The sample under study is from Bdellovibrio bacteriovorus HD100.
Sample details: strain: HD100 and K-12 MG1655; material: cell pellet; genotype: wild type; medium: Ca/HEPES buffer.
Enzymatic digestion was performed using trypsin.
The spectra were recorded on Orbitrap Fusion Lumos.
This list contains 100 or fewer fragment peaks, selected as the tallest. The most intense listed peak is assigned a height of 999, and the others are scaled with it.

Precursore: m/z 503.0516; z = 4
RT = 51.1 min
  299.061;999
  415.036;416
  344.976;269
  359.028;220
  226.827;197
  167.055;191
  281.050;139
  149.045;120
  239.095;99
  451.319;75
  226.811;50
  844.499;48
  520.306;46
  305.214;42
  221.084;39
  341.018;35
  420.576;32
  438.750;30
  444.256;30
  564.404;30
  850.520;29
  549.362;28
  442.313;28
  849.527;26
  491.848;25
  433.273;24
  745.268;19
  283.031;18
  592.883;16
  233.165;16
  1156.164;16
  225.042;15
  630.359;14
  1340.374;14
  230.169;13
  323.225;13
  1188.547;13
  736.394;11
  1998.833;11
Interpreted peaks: 451.32 y1, 442.31 y2^2+, 491.85 y3^2+, 549.36 y4^2+, 592.88 y5^2+, 433.27 b1, 520.31 b2, 736.39 b4-H2O, 305.21 tag ion
Best candidate: [TMTpro]-QSFSASDVK[TMTpro]K[TMTpro] (prob. 0.90)
PTMs: a TMTpro tag on the N-terminus, a TMTpro tag on K9 and a TMTpro tag on K10
Theoretical neutral mass: 2008.1775 Da
Matched intensity: 9%
Bonds covered: 7 of 9
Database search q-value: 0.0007
Species: Bdellovibrio bacteriovorus
Observed mass: 2008.177 Da